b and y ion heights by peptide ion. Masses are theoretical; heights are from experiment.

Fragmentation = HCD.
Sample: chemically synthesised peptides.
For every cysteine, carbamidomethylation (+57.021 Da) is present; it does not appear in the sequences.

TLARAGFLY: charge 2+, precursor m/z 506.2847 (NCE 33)
<peaks>
182.081 0.617 (y1)
215.139 0.088 (b2)
285.672 0.009 (b6^2)
295.165 0.125 (y2)
359.206 0.013 (b7^2)
415.748 0.010 (b8^2)
442.277 0.053 (b4)
513.314 0.016 (b5)
570.336 0.117 (b6)
717.404 1.000 (b7)
726.393 0.051 (y6)
797.430 0.735 (y7)
830.488 0.537 (b8)
910.515 0.048 (y8)
</peaks>

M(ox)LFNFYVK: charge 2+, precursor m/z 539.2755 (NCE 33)
<peaks>
147.113 0.466 (y1)
246.181 0.290 (y2)
261.127 0.175 (b2)
408.195 0.135 (b3)
409.245 0.230 (y3)
556.313 0.232 (y4)
669.307 0.092 (b5)
670.356 0.398 (y5)
817.424 1.000 (y6)
930.508 0.210 (y7)
</peaks>

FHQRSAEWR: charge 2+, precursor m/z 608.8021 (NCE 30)
<peaks>
175.119 0.282 (y1)
285.135 0.265 (b2)
361.198 1.000 (y2)
413.193 0.033 (b3)
466.738 0.047 (y7^2)
535.268 0.040 (y8^2)
648.310 0.098 (y5)
856.406 0.799 (b7)
1042.485 0.135 (b8)
</peaks>

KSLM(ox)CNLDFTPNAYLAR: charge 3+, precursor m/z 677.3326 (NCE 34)
<peaks>
175.119 0.077 (y1)
246.156 0.039 (y2)
329.218 0.018 (b3)
359.240 0.084 (y3)
375.667 0.021 (b6^2)
402.722 0.213 (y7^2)
432.209 0.023 (b7^2)
453.246 0.039 (y8^2)
476.254 0.057 (b4)
489.723 0.026 (b8^2)
522.303 0.117 (y4)
593.341 0.172 (y5)
613.781 0.026 (b10^2)
636.284 0.024 (b5)
707.383 0.237 (y6)
750.327 0.097 (b6)
804.436 1.000 (y7)
863.411 0.044 (b7)
905.484 0.104 (y8)
978.438 0.246 (b8)
1052.552 0.075 (y9)
1125.507 0.065 (b9)
1167.579 0.045 (y10)
1226.554 0.036 (b10)
</peaks>

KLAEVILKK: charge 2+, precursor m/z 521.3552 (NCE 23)
<peaks>
147.113 1.000 (y1)
242.186 0.270 (b2)
275.208 0.203 (y2)
388.292 0.097 (y3)
457.308 0.297 (y8^2)
600.444 0.118 (y5)
654.419 0.251 (b6)
729.487 0.126 (y6)
767.503 0.309 (b7)
800.524 0.979 (y7)
</peaks>

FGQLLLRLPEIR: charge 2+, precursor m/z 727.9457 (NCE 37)
<peaks>
175.119 0.417 (y1)
205.097 0.063 (b2)
288.203 1.000 (y2)
333.156 0.347 (b3)
392.245 0.008 (y6^2)
414.758 0.005 (b7^2)
417.246 0.011 (y3)
446.240 0.103 (b4)
448.787 0.012 (y7^2)
471.300 0.006 (b8^2)
505.329 0.019 (y8^2)
514.298 0.203 (y4)
559.324 0.047 (b5)
561.872 0.021 (y9^2)
625.901 0.011 (y10^2)
627.382 0.146 (y5)
654.411 0.025 (y11^2)
672.408 0.021 (b6)
783.484 0.015 (y6)
828.509 0.109 (b7)
896.568 0.021 (y7)
941.593 0.059 (b8)
1009.652 0.012 (y8)
1038.646 0.011 (b9)
1167.688 0.547 (b10)
1280.772 0.047 (b11)
</peaks>